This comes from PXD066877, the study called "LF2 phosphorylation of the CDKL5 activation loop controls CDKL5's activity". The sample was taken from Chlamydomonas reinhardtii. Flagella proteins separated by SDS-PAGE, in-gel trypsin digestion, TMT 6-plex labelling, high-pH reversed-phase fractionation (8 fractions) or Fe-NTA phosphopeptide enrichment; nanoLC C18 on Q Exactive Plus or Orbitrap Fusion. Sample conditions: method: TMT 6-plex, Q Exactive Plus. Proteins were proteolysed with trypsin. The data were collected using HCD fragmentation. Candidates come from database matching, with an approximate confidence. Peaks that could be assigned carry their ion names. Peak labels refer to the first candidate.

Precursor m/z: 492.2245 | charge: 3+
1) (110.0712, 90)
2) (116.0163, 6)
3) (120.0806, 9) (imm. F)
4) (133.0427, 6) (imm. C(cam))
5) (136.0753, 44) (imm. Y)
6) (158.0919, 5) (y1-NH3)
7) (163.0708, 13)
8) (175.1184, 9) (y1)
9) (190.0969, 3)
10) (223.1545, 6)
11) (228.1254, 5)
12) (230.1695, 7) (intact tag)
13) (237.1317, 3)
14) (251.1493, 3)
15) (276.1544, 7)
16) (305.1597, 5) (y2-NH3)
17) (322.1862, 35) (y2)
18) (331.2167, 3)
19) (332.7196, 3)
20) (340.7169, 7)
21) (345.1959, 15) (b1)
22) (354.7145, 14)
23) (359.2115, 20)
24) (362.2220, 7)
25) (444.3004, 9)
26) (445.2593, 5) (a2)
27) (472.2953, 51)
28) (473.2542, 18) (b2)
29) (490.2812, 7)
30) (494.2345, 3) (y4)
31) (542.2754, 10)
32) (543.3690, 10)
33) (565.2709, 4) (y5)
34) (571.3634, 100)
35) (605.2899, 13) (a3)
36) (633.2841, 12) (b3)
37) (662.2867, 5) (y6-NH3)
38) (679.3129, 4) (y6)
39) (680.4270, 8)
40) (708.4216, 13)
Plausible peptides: {"(+229.16)-DQC(+57.02)YNAGDFR": "99%"}
Modified residues: a TMT 6/10/11-plex tag on the N-terminus and carbamidomethylation on C3
Molecular formula: C59[13C]4H92N17[15N]O21S
Intensity explained: 33%
Bond coverage: 8 of 9
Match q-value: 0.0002
Source protein: RIB72 protein (CHLRE_02g091700v5, Q8LKK4)
Location: 345-354